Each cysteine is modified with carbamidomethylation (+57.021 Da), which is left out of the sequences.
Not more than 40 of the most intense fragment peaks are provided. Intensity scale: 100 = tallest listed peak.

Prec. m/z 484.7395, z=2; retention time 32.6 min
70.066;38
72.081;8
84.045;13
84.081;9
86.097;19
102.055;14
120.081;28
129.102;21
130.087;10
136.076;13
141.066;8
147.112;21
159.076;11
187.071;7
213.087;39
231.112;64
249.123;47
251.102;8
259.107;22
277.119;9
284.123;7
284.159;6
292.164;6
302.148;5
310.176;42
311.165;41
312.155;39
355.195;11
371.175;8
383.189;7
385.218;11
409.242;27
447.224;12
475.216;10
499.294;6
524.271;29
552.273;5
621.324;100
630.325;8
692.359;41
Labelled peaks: 621.32: y5, 249.12: a2, 310.18: y2, 311.17: y5^2, 692.36: y6, 312.16: internal PDV, 213.09: internal PD, 70.07: Imm-P, 524.27: y4, 120.08: Imm-F, 409.24: y3, 259.11: b2-18, 129.10: y1-18, 147.11: y1, 102.06: a1, 84.05: Imm-E-18, 136.08: Imm-Y, 130.09: y1-17, 475.22: internal PDVY, 84.08: Imm-K-17, 277.12: b2, 72.08: Imm-V, 284.12: internal APD, 383.19: internal APDV, 292.16: y2-18
Likeliest peptide: EFAPDVYK, 99%
Modified residues: none; Formula: C46H65N9O14; Calculated monoisotopic mass: 967.4651 Da; Matched intensity: 77%; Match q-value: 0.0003; Precursor neutral mass: 967.464 Da; Order taken from the database: E1-F2

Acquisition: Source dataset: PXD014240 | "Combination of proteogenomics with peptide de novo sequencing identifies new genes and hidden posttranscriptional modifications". Derived from Sordaria macrospora. The sample: strain: R19027 (wild type); genotype: wild type; genome: PRJNA391581; material: mycelium; time: 7 days; medium: BMM liquid medium; method: trypsin digestion, pH 8. Peptides were produced with trypsin as the protease.